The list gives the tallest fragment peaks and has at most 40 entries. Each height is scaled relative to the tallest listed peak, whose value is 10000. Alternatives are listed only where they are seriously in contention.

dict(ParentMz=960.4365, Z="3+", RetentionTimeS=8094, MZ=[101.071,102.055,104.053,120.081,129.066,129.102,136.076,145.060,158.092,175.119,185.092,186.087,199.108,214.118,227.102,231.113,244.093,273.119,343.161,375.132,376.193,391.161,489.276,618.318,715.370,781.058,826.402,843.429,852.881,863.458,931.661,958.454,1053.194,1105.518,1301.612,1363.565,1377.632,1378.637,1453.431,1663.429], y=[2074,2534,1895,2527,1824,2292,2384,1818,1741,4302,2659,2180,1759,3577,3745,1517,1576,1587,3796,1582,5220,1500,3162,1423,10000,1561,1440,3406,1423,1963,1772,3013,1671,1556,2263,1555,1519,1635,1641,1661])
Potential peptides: {"VNEMNMQADNLLESGQFDQPEISNR": "very likely"}
Modified residues: none; Share of listed intensity explained: 73%; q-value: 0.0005; Source protein: BMA-SPC-1 (Bma-spc-1, A0A0H5S2L4); Organism: Brugia malayi; Order not shown by the fragments: V1-N2, M4-E13, S14-Q16, S23-N24
Fragment ions: {"y1": 175.119, "y3": 376.193, "y4": 489.276, "y5": 618.318, "y6": 715.370, "y7": 843.429, "y8": 958.454, "y9": 1105.518, "y12": 1377.632, "b2": 214.118, "b3": 343.161, "y1-NH3": 158.092, "y7-NH3": 826.402, "int SG": 145.060, "int GQ": 186.087, "int PE-CO": 199.108, "int PE": 227.102, "int NE": 244.093, "int SGQ": 273.119, "int NEM": 375.132, "int QFD": 391.161, "immonium Q": 101.071, "immonium E": 102.055, "immonium M": 104.053, "immonium F": 120.081, "y12 M+1": 1378.637}

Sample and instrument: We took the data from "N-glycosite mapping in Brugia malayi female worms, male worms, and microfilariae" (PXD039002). Organism of origin: Brugia malayi. For digestion, trypsin was used. MS/MS acquired on Q Exactive.